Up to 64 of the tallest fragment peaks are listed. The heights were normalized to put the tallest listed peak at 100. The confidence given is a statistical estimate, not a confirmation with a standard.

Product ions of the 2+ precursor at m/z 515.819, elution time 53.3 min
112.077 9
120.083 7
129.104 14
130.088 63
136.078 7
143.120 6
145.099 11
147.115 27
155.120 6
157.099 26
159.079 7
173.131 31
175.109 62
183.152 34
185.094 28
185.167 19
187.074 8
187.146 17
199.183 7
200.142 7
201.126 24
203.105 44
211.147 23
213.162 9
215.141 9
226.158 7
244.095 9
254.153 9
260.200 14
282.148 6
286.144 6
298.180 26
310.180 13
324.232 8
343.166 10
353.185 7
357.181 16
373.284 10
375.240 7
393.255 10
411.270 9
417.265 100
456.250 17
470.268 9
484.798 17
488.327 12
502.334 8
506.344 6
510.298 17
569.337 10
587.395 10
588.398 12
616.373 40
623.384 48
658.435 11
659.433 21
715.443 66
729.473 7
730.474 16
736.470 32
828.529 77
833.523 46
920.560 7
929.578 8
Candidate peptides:
* TTLVNELLK (99%)
Calculated mass: 1029.6070 Da; Matched intensity: 42%; Bond coverage: 8 of 8; Residues whose order the peaks leave open: none
Fragment assignments:
129.104	y1-H2O
130.088	y1-NH3
147.115	y1
175.109	a2
185.094	b2-H2O
203.105	b2
260.200	y2
298.180	b3-H2O
343.166	int. VNE
357.181	int. NEL
373.284	y3
456.250	int. LVNE
470.268	int. NELL
502.334	y4
616.373	y5
715.443	y6
828.529	y7
929.578	y8

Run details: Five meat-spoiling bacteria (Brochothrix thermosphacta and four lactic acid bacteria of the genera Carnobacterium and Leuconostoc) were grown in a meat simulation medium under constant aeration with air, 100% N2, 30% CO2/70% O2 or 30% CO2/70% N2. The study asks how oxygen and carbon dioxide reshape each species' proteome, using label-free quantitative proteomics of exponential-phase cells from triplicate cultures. The sample: material: bacterial cells; medium: meat simulation medium; time: exponential growth phase. Digestion protease: trypsin. Instrument: Q Exactive HF-X; fragmentation: HCD.